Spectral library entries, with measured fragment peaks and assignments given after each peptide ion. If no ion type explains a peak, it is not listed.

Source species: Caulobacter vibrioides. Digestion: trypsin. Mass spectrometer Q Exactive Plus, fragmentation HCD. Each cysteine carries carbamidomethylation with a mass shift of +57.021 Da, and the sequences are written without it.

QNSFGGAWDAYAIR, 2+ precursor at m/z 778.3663
[
	120.081   88 [imm F]
	175.119   28 [y1]
	593.343   46 [y5]
	708.366   26 [y6]
	769.362   26 [p-H2O^2+]
	769.864   33 [p-NH3^2+]
	894.440   33 [y7]
	1022.514   34 [y9]
	1079.522   100 [y10]
	1313.621   30 [y12]
]
Probability: 99%

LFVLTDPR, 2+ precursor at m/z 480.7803
[
	70.066   2 [imm P]
	72.082   3 [imm V]
	86.097   100 [imm L/I]
	120.081   15 [imm F]
	175.119   3 [y1]
	233.165   10 [a2]
	261.160   8 [b2]
	272.171   25 [y2]
	360.227   1 [b3]
	601.331   2 [y5]
	700.399   3 [y6]
]
Probability: 95%

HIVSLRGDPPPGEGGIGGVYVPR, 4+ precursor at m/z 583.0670
[
	175.119   7 [y1]
	223.155   26 [a2]
	228.134   3 [int(GGI)]
	244.092   4 [int(GEG)]
	251.150   25 [b2]
	255.145   14 [y2-NH3]
	272.172   20 [y2]
	349.186   4 [int(PPPG)]
	371.238   7 [y3]
	439.745   19 [b8^2+]
	488.271   34 [b9^2+]
	534.303   59 [y4]
	536.797   15 [b10^2+]
	613.838   13 [b12^2+]
	633.366   5 [y5]
	690.389   22 [y6]
	706.868   5 [b14^2+]
	735.377   32 [b15^2+]
	747.414   100 [y7]
	878.482   40 [b8]
	975.540   5 [b9]
]
Probability: 99%